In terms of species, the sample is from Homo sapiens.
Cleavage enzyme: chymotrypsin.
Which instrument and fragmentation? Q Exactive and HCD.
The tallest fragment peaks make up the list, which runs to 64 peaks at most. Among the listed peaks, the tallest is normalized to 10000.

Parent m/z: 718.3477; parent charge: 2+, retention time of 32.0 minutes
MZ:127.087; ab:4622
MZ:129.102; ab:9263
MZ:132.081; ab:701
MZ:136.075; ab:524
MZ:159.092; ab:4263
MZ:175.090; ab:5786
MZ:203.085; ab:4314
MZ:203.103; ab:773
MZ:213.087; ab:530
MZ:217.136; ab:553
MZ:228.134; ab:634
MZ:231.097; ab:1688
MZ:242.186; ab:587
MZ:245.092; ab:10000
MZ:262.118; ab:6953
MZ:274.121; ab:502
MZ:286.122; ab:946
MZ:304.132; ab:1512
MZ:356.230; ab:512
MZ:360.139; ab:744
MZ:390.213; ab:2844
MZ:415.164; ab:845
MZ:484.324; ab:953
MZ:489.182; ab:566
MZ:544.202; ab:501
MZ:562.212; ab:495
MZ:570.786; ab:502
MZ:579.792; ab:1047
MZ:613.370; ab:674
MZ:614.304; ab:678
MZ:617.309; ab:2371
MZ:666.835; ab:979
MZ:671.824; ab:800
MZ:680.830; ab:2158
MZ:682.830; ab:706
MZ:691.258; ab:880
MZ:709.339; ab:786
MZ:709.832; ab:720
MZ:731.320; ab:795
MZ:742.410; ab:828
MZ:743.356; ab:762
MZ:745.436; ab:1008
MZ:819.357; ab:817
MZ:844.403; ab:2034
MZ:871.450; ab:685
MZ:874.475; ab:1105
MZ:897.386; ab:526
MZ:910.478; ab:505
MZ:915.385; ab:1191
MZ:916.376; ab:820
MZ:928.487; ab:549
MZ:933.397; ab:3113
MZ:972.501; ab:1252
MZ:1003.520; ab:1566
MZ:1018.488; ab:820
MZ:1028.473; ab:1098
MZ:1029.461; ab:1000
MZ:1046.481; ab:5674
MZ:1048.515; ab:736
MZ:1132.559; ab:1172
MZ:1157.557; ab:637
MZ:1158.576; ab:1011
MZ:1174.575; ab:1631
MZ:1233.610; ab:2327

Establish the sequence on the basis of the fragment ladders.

With a charge of 2+, the precursor at m/z 718.3477 amounts to 1434.681 Da as a neutral molecule.

y series, reading in from the C-terminus, initial value water plus a proton (19.018):
y2 262.118: +243.100 = possibly D + Q, or E + N, or G + W (order not shown)
y3 390.213: +128.095 = K
y ion 745.436: +355.223 = residues left unassigned
y ion 874.475: +129.039 = E
y ion 1003.520: +129.045 = E
y ion 1132.559: +129.039 = E
y ion 1233.610: +101.051 = T
Remainder from the last y ion to MH+: 202.08 = possibly A + M, or D + S, or T + T (order not shown)

b ladder, read from the N-terminal end, beginning with a proton (1.007):
b2 203.085: +202.078 = possibly A + M, or D + S, or T + T (order not shown)
b3 304.132: +101.047 = T
b5 562.212: +258.080 = perhaps E + E
b6 691.258: +129.046 = E
b7 819.357: +128.099 = K
b8 933.397: +114.040 = N
b9 1046.481: +113.084 = L/I
b10 1174.575: +128.094 = K
Going from the last b ion to the whole peptide (MH+ minus water): 243.10 = possibly D + K, or D + Q, or E + N, or G + W (order not shown)

Partial sequence: <gap 202.078>TEEEKNLK<gap 243.100>. Leu and Ile weigh the same, so both are written L.

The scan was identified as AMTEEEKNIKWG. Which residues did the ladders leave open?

202.078 Da is AM, whose residues add up to 202.078.
243.100 Da is WG, whose residues add up to 243.101.
Peptide mass: 1434.681 Da (calculated).

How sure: high
Fragment assignments: 159.092 [imm W] | 175.090 [a2] | 203.085 [b2] | 203.103 [internal-TE-CO] | 213.087 [internal-TE-H2O] | 228.134 [internal-NI] | 231.097 [internal-TE] | 242.186 [internal-IK] | 262.118 [y2] | 286.122 [b3-H2O] | 304.132 [b3] | 356.230 [internal-KNI] | 360.139 [internal-TEE] | 390.213 [y3] | 415.164 [b4-H2O] | 484.324 [internal-KNIK] | 489.182 [internal-TEEE] | 544.202 [b5-H2O] | 562.212 [b5] | 617.309 [y10++] | 671.824 [b11-H2O++] | 680.830 [b11++] | 682.830 [y11++] | 691.258 [b6] | 709.339 [precursor-H2O++] | 709.832 [precursor-NH3++] | 745.436 [y6] | 819.357 [b7] | 874.475 [y7] | 915.385 [b8-H2O] | 916.376 [b8-NH3] | 933.397 [b8] | 1003.520 [y8] | 1018.488 [a9] | 1028.473 [b9-H2O] | 1029.461 [b9-NH3] | 1046.481 [b9] | 1132.559 [y9] | 1157.557 [b10-NH3] | 1174.575 [b10] | 1233.610 [y10]